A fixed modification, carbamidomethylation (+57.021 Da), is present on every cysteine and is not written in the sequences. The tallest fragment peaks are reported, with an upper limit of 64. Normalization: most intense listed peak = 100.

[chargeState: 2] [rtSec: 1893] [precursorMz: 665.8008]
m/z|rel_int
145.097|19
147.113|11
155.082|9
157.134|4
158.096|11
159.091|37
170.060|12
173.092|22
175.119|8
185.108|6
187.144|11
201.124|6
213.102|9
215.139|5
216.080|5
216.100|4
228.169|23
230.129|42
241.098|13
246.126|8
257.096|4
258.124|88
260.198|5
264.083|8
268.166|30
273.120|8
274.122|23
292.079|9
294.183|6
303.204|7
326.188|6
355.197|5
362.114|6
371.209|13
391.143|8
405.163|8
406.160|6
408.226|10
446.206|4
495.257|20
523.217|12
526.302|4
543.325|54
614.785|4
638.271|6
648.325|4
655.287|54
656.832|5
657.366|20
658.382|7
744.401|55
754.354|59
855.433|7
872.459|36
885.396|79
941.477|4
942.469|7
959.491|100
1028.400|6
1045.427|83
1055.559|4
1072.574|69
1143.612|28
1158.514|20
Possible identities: {"ATLCMVCSNFK": 0.99}
Theoretical neutral mass: 1329.5880 Da
Precursor error: -0.7 ppm
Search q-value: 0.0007
Observed mass: 1329.587 Da
Residues the ladder does not order: A1-T2
Fragment ions:
y1 +K 147.113
y2 +F 294.183
y3 +N 408.226
y4 +S 495.257
y5 +C 655.287
y6 +V 754.354
y7 +M 885.396
y8 +C 1045.427
y8++ 523.217
y9 +L 1158.514
b2 +AT 173.092
b4 +LC 446.206
y8-NH3 1028.400
b2-H2O 155.082
b3-H2O 268.166
a2 145.097
internal CSN 362.114
internal LCM 405.163

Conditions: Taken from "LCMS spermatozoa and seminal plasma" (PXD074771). The sample was sourced from Equus caballus. Paired proteomic comparison of seminal plasma and spermatozoa fractions obtained from the same ejaculates of adult stallions. The aim is to compare abundance-based functional specialization between the two semen compartments. Experimental condition: material: spermatozoa (semen pellet). Proteolysis: trypsin. The mass spectrometer used was Q Exactive HF, with HCD as the fragmentation method.